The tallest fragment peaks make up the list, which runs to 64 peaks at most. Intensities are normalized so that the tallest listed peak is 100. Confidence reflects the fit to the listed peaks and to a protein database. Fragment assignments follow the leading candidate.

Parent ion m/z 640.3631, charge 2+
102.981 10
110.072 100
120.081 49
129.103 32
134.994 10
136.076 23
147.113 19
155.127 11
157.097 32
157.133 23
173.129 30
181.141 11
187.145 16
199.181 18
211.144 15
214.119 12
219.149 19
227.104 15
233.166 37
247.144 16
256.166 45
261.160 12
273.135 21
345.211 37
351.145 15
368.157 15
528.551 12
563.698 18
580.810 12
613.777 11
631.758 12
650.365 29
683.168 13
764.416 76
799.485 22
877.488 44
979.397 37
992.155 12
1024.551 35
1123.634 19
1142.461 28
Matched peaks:
* 120.081 = Imm-F
* 129.103 = a2
* 157.097 = b2
* 181.141 = y1
* 256.166 = b3
* 650.365 = y6
* 764.416 = y7
* 877.488 = y8
* 1024.551 = y9
* 1123.634 = y10
Sequence: GVVFINGQNLGR[Label:13C(6)] (99%)
Modified residues: a heavy SILAC label on R12
Elemental formula: C50[13C]6H92N18O16
Precursor mass error: -1.8 ppm
Backbone bonds with an ion: 6 of 11
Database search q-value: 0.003
Source protein: Beta-galactosidase-1-like protein 2 (GLB1L2, Q8IW92)
Location: 574-585
Taxon: Homo sapiens
Stretches of unproven order: G1-V2, G7-G11

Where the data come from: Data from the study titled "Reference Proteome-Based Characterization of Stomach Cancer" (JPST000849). Source species: Homo sapiens. Sample details: strain: SNU-1; material: cells; health: stomach cancer; fraction: fraction 7. Protease used: trypsin. Data were collected with HCD fragmentation on Q Exactive.